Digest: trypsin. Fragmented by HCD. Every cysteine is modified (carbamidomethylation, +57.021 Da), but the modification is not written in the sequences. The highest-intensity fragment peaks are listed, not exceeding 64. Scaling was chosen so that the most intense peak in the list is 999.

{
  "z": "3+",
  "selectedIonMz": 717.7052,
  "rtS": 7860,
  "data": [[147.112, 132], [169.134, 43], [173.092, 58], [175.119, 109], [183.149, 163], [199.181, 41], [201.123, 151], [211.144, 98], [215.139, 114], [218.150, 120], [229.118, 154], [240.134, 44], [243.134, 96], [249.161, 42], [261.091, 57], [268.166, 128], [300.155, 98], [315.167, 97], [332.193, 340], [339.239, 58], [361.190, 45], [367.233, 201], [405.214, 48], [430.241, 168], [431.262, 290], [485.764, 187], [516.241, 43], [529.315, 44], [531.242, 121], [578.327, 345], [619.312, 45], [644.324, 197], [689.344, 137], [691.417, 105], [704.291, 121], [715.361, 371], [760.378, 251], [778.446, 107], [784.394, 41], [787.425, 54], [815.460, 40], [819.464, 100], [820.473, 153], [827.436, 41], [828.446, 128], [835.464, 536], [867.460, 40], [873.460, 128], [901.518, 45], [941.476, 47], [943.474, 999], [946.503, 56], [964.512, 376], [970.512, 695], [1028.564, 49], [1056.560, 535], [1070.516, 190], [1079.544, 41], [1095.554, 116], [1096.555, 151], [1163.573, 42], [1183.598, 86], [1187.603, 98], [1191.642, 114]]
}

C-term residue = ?
K (lysine).

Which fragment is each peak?
y1 147.112
y2 218.150
y3 332.193
y4 431.262
y5 578.327
y6 691.417
y7 778.446
y8 835.464
y9 964.512
y10 1095.554
b3++ 173.092
b5 531.242
b6 644.324
b7 715.361
b8 828.446
b9 943.474
b10 1056.560
b11 1187.603
y2-NH3 201.123
y3-NH3 315.167
y9-H2O 946.503
a10 1028.564
internal EI-CO 215.139
internal LD 229.118
internal EI 243.134
internal ME 261.091
internal GEI 300.155
internal FVN 361.190
internal GSLF 405.214
y10 iso1 1096.555

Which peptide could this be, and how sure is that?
{"KSEGEIALDLMEGSLFVNAK": "near certain"}